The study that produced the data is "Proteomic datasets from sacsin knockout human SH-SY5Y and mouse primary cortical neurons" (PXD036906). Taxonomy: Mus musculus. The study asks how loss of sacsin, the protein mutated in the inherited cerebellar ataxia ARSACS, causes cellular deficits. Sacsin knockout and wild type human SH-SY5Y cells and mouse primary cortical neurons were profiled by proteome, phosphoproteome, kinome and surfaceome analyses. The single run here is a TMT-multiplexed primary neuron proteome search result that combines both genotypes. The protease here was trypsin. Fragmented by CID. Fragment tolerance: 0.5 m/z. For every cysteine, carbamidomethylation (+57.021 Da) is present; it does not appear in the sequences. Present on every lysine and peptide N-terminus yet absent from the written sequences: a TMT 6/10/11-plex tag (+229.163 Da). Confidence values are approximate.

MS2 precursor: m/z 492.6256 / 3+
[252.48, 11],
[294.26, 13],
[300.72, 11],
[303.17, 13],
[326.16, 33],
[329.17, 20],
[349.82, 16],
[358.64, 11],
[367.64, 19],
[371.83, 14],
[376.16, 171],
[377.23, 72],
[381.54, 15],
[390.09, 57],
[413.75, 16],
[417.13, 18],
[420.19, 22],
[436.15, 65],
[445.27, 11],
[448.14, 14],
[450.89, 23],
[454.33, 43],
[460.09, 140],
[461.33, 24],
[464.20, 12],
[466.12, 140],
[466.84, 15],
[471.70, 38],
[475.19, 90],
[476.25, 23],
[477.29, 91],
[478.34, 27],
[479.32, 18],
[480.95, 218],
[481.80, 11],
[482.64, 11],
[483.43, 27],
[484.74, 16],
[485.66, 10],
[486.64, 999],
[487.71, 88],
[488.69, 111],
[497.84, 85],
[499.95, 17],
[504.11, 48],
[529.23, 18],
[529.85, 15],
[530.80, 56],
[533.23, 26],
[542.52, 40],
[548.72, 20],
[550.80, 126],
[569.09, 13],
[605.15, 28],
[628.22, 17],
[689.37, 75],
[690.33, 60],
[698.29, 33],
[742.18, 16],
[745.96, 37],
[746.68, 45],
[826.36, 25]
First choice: IWVNEQTK
Assignment confidence: 98%
Other contenders: nothing close
Modifications: only the fixed ones | Molecular formula: C62[13C]8H112N14[15N]2O18 | Error: +0.0 ppm | Matched intensity: 39% | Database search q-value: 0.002 | Protein's organism: Mus musculus | Measured neutral mass: 1474.855 Da
Explained peaks:
y1: 376.16
y2: 477.29
b7 2+: 550.80
prec-H2O 3+: 486.64
y2 M+1: 478.34